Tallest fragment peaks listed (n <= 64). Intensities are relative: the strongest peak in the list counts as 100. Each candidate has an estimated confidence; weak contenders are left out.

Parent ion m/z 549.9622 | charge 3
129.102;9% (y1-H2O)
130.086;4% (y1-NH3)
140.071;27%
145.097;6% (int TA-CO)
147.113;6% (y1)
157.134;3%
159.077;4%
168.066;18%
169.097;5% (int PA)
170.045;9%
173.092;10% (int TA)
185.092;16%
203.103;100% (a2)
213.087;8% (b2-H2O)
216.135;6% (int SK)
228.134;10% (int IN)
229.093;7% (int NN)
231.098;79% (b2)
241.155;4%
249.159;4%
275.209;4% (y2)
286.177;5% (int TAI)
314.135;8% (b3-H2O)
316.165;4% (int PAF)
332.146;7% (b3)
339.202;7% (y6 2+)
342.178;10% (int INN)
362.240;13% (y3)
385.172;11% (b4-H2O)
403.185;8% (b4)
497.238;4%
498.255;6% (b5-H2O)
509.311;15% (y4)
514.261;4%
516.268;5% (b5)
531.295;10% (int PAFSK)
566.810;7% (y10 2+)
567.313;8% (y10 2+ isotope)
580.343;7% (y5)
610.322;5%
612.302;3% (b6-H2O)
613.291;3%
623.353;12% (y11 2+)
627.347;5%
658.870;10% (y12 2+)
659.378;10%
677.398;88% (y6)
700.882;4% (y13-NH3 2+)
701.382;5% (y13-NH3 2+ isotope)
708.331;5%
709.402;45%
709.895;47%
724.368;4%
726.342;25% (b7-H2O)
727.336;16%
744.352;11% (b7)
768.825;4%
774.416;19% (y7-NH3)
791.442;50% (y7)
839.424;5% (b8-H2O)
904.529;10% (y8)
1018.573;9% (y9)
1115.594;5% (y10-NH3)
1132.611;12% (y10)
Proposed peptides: {"TETAINNLNPAFSKK": "almost certain, 99%"}
Chemical formula: C72H118N20O24
Theoretical neutral mass: 1646.8628 Da
Precursor error: +1.2 ppm
Backbone bonds with an ion: 13 of 14
Protein match: Copine-2 (CPNE2, Q96FN4)
Location: 64-78
Taxon: Homo sapiens
Measured neutral mass: 1646.865 Da
Order taken from the database: T1-E2

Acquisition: The specimen is from Homo sapiens. Digestion protease: trypsin. Fragmentation technique: HCD.